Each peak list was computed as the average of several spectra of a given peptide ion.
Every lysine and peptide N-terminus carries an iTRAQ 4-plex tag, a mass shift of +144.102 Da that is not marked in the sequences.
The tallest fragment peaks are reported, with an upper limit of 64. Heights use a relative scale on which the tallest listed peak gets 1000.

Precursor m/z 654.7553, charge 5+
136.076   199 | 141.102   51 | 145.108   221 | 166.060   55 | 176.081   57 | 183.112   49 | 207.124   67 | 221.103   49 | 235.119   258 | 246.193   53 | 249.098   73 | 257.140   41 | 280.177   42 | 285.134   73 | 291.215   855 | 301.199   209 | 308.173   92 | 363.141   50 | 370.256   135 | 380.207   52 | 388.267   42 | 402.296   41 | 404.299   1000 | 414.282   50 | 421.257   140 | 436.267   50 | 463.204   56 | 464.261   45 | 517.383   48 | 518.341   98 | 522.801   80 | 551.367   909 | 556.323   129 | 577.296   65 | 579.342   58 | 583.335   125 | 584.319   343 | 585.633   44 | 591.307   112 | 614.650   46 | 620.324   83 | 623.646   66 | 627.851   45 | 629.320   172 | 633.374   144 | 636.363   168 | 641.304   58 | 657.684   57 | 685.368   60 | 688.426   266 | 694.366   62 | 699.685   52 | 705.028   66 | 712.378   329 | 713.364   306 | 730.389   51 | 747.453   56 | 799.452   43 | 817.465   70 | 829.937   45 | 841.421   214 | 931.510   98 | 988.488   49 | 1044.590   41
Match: YIYEQFYKPHNNINLLNEHFIK
Confidence: 0.99
Monoisotopic mass: 3268.7399 Da
Matched intensity: 79%
Order not shown by the fragments: Y7-K8, P9-N11
Fragment assignments:
136.076   199 (imm Y) | 141.102   51 (none) | 145.108   221 (tag ion) | 166.060   55 (none) | 176.081   57 (none) | 183.112   49 (none) | 207.124   67 (internal-PH-CO) | 221.103   49 (none) | 235.119   258 (internal-PH) | 246.193   53 (none) | 249.098   73 (none) | 257.140   41 (internal-HF-CO) | 280.177   42 (a1) | 285.134   73 (internal-HF) | 291.215   855 (y1) | 301.199   209 (none) | 308.173   92 (b1) | 363.141   50 (none) | 370.256   135 (internal-KP) | 380.207   52 (none) | 388.267   42 (none) | 402.296   41 (none) | 404.299   1000 (y2) | 414.282   50 (none) | 421.257   140 (b2) | 436.267   50 (internal-YK) | 463.204   56 (internal-PHNN) | 464.261   45 (none) | 517.383   48 (none) | 518.341   98 (none) | 522.801   80 (y7²⁺) | 551.367   909 (y3) | 556.323   129 (a3) | 577.296   65 (none) | 579.342   58 (y8²⁺) | 583.335   125 (internal-FYK) | 584.319   343 (b3) | 585.633   44 (none) | 591.307   112 (b11³⁺) | 614.650   46 (none) | 620.324   83 (none) | 623.646   66 (none) | 627.851   45 (y9-NH3²⁺) | 629.320   172 (b12³⁺) | 633.374   144 (none) | 636.363   168 (y9²⁺) | 641.304   58 (none) | 657.684   57 (none) | 685.368   60 (a4) | 688.426   266 (y4) | 694.366   62 (none) | 699.685   52 (none) | 705.028   66 (b14³⁺) | 712.378   329 (b8²⁺) | 713.364   306 (b4) | 730.389   51 (none) | 747.453   56 (none) | 799.452   43 (y5-H2O) | 817.465   70 (y5) | 829.937   45 (none) | 841.421   214 (b5) | 931.510   98 (y6) | 988.488   49 (b6) | 1044.590   41 (y7)

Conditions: The sample was prepared from Plasmodium falciparum. Fragmentation: HCD.